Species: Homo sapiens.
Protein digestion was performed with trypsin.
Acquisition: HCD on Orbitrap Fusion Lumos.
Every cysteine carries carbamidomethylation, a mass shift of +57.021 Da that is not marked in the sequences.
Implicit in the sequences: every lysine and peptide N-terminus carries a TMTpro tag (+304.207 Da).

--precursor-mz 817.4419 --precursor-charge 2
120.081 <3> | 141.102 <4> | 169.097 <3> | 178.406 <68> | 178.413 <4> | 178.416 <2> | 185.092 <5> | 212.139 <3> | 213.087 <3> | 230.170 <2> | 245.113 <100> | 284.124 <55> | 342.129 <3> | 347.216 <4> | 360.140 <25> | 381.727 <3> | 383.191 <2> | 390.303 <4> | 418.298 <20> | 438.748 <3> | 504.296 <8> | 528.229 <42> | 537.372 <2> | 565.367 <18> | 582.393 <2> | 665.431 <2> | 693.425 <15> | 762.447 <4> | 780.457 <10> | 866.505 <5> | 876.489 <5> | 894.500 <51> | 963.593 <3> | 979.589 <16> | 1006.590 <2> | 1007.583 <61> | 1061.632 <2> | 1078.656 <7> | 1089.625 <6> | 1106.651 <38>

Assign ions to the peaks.
mz,ion
245.113,y2
360.140,y3
528.229,y5
418.298,b1
565.367,b2
693.425,b3
780.457,b4
894.500,b5
1007.583,b6
1106.651,b7
342.129,y3-H2O
762.447,b4-H2O
876.489,b5-H2O
1089.625,b7-NH3
390.303,a1
537.372,a2
665.431,a3
866.505,a5
979.589,a6
1078.656,a7
141.102,internal-PA-CO
169.097,internal-PA
185.092,internal-DP-CO
213.087,internal-DP
284.124,internal-PAD
383.191,internal-VPAD
120.081,imm F

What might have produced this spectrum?
LFQSNLVPADPE
Confidence in the match: 99%

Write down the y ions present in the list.
y2, y3 and y5.